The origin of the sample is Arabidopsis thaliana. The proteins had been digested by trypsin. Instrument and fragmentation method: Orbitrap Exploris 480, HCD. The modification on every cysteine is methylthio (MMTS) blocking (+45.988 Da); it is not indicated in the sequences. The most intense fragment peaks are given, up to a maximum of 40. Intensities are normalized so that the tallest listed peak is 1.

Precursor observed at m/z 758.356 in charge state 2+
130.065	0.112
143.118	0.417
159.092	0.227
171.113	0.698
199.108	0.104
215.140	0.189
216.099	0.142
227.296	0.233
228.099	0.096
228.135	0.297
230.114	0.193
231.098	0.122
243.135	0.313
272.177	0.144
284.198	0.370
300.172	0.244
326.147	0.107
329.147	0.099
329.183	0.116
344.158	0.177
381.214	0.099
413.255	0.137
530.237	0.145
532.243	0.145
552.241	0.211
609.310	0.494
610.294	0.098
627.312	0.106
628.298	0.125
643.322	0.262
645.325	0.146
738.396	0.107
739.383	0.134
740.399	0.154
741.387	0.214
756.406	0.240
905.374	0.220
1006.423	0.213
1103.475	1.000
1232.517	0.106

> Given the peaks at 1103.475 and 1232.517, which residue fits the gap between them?
The match is glutamate (E): gap 129.042, residue mass 129.043.

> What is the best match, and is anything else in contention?
1. AVLEPTFCPMYAK, probability 0.99

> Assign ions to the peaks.
381.21: y(3), 609.31: y(5), 905.37: y(7), 1006.42: y(8), 1103.48: y(9), 552.24: y(9)²⁺, 1232.52: y(10), 171.11: b(2), 284.20: b(3), 740.40: b(7)-H2O, 143.12: a(2), 199.11: int PT, 215.14: int LE-CO, 243.14: int LE